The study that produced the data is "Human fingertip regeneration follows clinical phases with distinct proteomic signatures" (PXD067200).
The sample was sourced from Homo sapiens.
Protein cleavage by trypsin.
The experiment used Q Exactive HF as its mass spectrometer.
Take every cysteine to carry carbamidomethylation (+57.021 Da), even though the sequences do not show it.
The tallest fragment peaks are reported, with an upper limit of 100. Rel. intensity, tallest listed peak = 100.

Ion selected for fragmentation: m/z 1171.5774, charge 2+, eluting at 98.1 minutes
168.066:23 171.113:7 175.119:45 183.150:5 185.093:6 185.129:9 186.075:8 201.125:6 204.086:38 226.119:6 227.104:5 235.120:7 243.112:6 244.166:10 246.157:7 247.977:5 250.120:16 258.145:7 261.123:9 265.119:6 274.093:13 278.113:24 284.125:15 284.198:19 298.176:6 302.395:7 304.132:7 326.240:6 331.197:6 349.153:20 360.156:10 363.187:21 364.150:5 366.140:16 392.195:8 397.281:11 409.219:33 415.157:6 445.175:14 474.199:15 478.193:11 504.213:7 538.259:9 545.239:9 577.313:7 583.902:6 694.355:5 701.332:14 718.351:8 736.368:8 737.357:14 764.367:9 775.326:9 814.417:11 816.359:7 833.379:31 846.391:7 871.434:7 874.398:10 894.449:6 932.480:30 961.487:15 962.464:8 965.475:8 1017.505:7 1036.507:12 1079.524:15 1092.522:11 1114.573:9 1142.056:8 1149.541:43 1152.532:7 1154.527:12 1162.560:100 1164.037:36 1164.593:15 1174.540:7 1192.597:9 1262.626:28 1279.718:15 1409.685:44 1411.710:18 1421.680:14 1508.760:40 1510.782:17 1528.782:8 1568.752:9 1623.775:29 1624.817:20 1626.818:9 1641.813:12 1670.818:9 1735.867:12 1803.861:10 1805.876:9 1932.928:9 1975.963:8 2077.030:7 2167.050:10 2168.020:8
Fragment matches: 175.119 is y1; 246.157 is y2; 409.219 is y3; 538.259 is y4; 701.332 is y5; 814.417 is y6; 961.487 is y7; 1092.522 is y8; 1149.541 is y9; 1262.626 is y10; 1409.685 is y11; 1508.760 is y12; 1623.775 is y13; 1114.573 is y18 2+; 278.113 is b2; 349.153 is b3; 478.193 is b4; 1641.813 is b14; 2168.020 is b18; 392.195 is y3-NH3; 1975.963 is y16-H2O; 1624.817 is b14-NH3; 894.449 is b15-NH3 2+; 250.120 is a2; 1162.560 is prec-H2O 2+; 171.113 is internal-LG; 364.150 is internal-YAE
Candidate peptides: {"NYAEAK[+42.0470]DVFLGMFLYEYAR": "90%"}
Modified residues: trimethylation on K6
Molecular formula: C111H160N24O30S
Theoretical neutral mass: 2341.1453 Da
Backbone bonds with an ion: 17 of 18
Measured neutral mass: 2341.140 Da
Residues the ladder does not order: A5-K6